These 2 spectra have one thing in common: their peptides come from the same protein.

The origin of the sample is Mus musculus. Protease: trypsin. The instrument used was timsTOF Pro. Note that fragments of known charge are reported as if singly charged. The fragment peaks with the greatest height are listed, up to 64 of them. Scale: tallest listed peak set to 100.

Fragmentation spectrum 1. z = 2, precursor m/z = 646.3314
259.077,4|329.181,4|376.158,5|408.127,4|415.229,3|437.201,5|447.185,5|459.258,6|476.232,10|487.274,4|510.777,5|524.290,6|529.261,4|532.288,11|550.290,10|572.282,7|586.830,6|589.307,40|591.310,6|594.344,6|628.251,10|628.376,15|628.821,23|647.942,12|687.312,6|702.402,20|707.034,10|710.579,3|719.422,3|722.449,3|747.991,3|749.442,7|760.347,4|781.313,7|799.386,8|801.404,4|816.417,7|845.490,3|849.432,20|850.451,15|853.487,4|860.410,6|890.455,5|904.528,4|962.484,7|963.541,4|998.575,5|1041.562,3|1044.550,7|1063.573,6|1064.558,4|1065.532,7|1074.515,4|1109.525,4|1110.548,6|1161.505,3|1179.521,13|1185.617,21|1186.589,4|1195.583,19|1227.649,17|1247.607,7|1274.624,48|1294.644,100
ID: GGNK(hib)M(ox)IIEEAK (90%)
Annotation: y3-H2O (329.181) | y4 (476.232) | y8 2+ (532.288) | y5-NH3 (572.282) | y5 (589.307) | y6 (702.402) | b7-NH3 (799.386) | b7 (816.417) | y7 (849.432) | y8 (1063.573) | b9 (1074.515)

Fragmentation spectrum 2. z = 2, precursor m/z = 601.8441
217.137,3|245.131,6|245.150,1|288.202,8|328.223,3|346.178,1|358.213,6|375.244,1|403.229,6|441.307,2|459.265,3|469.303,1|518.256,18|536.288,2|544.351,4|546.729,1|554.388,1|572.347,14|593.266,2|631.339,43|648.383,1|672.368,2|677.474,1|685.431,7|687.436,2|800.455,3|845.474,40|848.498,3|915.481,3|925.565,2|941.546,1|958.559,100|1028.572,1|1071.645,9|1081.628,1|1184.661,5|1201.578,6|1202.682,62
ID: MILK(hib)IDDIR (90%)
Annotation: a2 (217.137) | b2 (245.131) | y2 (288.202) | int LK(hib) (328.223) | b3 (358.213) | y3 (403.229) | int ILK(hib) (441.307) | y4 (518.256) | a4 (544.351) | int ILK(hib)I (554.388) | b4 (572.347) | y5 (631.339) | b5 (685.431) | b6 (800.455) | y6 (845.474) | b7 (915.481) | y7-NH3 (941.546) | y7 (958.559) | b8 (1028.572) | y8 (1071.645) | p (1202.682)

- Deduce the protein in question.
  T-complex protein 1 subunit epsilon (Cct5, P80316).

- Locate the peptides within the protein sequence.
  GGNKMIIEEAK (389-399), MILKIDDIR (526-534).

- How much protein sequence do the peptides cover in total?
  20 of 541 residues (4%).